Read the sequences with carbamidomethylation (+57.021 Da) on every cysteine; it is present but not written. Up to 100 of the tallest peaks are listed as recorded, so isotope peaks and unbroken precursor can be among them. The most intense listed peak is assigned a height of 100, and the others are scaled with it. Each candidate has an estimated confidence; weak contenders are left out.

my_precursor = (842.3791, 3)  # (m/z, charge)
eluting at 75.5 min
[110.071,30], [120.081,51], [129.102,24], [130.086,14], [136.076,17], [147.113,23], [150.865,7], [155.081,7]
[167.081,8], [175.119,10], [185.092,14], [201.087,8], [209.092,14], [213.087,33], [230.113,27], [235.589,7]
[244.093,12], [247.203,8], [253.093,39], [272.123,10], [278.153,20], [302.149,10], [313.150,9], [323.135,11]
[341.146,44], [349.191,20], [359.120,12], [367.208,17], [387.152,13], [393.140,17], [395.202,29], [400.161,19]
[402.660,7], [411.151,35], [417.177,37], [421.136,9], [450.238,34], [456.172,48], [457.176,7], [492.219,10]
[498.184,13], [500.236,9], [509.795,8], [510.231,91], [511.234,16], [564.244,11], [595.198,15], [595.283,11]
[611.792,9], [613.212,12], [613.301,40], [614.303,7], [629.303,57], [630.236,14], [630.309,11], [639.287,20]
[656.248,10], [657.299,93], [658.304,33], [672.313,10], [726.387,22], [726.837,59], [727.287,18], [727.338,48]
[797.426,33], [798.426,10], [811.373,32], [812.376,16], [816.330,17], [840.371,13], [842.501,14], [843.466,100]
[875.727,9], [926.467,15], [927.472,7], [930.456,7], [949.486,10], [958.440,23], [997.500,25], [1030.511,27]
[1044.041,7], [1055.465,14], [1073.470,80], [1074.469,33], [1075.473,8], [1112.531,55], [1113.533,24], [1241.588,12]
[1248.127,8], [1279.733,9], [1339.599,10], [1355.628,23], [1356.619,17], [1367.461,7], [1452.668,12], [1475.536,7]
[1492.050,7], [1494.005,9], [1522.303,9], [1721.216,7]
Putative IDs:
* GSIHDFPGFDPNQ(deam)DAEALYTAMK | leaning, 70%
* GSIHDFPGFDPN(deam)QDAEALYTAMK | doubtful, 30%
Localization is not certain.
Precursor neutral mass: 2524.115 Da
Matched peaks for the leading candidate:
ion	m/z
imm. H	110.071
imm. F	120.081
y(1)-H2O	129.102
y(1)-NH3	130.086
imm. Y	136.076
y(1)	147.113
PG internal	155.081
DP-CO internal	185.092
AE internal	201.087
DP internal	213.087
NQ(deam) internal	244.093
HD internal	253.093
AEA internal	272.123
y(2)	278.153
FPG internal	302.149
PNQ(deam) internal	341.146
y(3)	349.191
NQ(deam)D internal	359.120
a(4)	367.208
DAEA internal	387.152
b(4)	395.202
HDF internal	400.161
DFPG internal	417.177
y(4)	450.238
DPNQ(deam) internal	456.172
DPNQ(deam) internal M+1	457.176
b(5)-H2O	492.219
b(5)	510.231
b(5) M+1	511.234
y(5)	613.301
y(5) M+1	614.303
a(6)	629.303
a(6) M+1	630.309
b(6)-H2O	639.287
PNQ(deam)DAE internal	656.248
b(6)	657.299
b(6) M+1	658.304
y(6)	726.387
y(13)++	726.837
y(13)++ M+1	727.338
y(7)	797.426
y(7) M+1	798.426
b(8)	811.373
b(8) M+1	812.376
y(8)	926.467
y(8) M+1	927.472
b(9)	958.440
y(9)	997.500
b(10)-H2O	1055.465
b(10)	1073.470
b(10) M+1	1074.469
b(10) M+2	1075.473
y(10)	1112.531
y(10) M+1	1113.533
y(13)	1452.668

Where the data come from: The sample originates from Homo sapiens. Sample conditions: clinical group: histologically normal; time: adult; material: colon; extract: basic reversed-phase peptide fractionation; method: basic reversed-phase fractionation, LTQ Orbitrap Elite; fraction: 11. Digestion protease: trypsin. Peptide fragmentation: HCD.